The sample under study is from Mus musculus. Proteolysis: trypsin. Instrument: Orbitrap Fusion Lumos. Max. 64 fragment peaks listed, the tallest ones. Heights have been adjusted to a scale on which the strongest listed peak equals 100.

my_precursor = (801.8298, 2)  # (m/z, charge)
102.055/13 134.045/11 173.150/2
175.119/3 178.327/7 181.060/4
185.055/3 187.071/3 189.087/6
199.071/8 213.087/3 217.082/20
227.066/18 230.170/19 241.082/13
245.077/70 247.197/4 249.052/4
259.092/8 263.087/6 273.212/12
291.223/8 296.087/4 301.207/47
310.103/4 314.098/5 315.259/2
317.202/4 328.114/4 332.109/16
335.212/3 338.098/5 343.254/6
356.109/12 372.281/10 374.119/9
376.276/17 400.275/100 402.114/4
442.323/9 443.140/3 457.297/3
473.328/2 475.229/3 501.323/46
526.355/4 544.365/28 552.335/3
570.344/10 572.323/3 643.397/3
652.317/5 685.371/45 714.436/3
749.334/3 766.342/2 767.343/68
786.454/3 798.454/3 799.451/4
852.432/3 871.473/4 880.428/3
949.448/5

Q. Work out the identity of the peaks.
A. 134.045 [y1] | 263.087 [y2] | 301.207 [b1] | 400.275 [b2] | 501.323 [b3] | 652.317 [b4] | 767.343 [b5] | 880.428 [b6] | 245.077 [y2-18] | 374.119 [y3-18] | 749.334 [b5-18] | 949.448 [b7-18] | 273.212 [a1] | 372.281 [a2] | 473.328 [a3] | 852.432 [a6] | 189.087 [int(SE-28)] | 199.071 [int(SE-18)] | 217.082 [int(SE)] | 241.082 [int(EE-18)] | 259.092 [int(EE)] | 314.098 [int(SED-18)] | 332.109 [int(SED)] | 102.055 [imm. E] | 230.170 [intact tag]

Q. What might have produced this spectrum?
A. (tmt)-AVTC(triox)DISEDEED
Match probability: 90%

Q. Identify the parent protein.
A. Choline-phosphate cytidylyltransferase A (Pcyt1a, P49586), residues 356 to 367.

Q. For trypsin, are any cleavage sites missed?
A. It has none.